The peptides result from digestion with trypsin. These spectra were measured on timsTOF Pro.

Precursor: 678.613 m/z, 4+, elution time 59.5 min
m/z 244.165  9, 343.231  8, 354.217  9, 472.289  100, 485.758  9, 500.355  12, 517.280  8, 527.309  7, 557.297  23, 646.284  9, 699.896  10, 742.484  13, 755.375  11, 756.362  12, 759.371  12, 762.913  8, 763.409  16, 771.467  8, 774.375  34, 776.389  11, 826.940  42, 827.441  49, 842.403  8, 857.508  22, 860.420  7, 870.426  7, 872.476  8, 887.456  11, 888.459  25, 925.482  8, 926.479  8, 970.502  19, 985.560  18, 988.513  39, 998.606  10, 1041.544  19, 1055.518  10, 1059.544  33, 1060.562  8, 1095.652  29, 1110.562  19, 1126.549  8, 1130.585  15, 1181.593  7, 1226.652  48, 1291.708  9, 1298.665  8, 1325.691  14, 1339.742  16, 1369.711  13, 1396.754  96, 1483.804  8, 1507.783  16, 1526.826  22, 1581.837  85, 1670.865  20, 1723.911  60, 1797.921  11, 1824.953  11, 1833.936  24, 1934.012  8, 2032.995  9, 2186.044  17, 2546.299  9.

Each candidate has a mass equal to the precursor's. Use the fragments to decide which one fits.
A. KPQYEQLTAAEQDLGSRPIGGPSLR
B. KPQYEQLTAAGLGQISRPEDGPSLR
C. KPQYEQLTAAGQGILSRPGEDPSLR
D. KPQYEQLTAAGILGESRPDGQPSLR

C, that is, KPQYEQLTAAGQGILSRPGEDPSLR. Ion types: b and y; matched: 12 for A, 16 for B, 18 for C and 15 for D.

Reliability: confident, 99%
Fragment annotation:
m/z 472.289: y4+
m/z 870.426: y8+
m/z 557.297: y10++
m/z 1226.652: y11+
m/z 1339.742: y12+
m/z 1396.754: y13+
m/z 762.913: y14++
m/z 1581.837: y15+
m/z 826.940: y16++
m/z 1723.911: y17+
m/z 1824.953: y18+
m/z 354.217: b3+
m/z 517.280: b4+
m/z 774.375: b6+
m/z 887.456: b7+
m/z 988.513: b8+
m/z 1059.544: b9+
m/z 1130.585: b10+
m/z 755.375: y7-H2O+
m/z 1507.783: y14-NH3+
m/z 756.362: b6-H2O+
m/z 970.502: b8-H2O+
m/z 485.758: b8-H2O++
m/z 1041.544: b9-H2O+
m/z 646.284: int. PQYEQ
m/z 759.371: int. PQYEQL
m/z 827.441: y16++ isotope